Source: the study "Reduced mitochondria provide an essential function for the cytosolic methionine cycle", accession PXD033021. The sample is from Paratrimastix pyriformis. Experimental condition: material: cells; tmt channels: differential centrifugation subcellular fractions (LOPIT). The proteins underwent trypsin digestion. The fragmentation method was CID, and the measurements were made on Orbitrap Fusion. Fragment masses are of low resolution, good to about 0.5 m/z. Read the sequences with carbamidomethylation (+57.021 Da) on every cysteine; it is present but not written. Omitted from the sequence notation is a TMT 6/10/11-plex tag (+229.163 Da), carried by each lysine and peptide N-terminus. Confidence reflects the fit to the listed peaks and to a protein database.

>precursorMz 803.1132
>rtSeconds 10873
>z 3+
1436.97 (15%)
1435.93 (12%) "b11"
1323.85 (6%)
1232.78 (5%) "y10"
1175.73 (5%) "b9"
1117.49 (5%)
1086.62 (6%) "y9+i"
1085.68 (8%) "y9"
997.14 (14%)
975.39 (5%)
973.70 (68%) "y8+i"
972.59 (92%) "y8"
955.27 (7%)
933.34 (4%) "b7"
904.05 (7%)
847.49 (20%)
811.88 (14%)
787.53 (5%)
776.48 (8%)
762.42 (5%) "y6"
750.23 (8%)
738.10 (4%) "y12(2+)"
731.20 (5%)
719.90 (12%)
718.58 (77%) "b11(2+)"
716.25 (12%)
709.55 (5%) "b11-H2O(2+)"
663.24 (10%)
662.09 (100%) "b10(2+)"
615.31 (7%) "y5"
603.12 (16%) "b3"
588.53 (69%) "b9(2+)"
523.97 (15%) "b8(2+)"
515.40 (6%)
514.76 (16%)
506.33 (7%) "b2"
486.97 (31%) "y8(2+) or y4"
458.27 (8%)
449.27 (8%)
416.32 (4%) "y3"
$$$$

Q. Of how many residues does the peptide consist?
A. 19 residues in total.

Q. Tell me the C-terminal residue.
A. R = arginine.

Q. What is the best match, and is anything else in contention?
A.
* EFPGATTLEFIPLFQALQR 0.99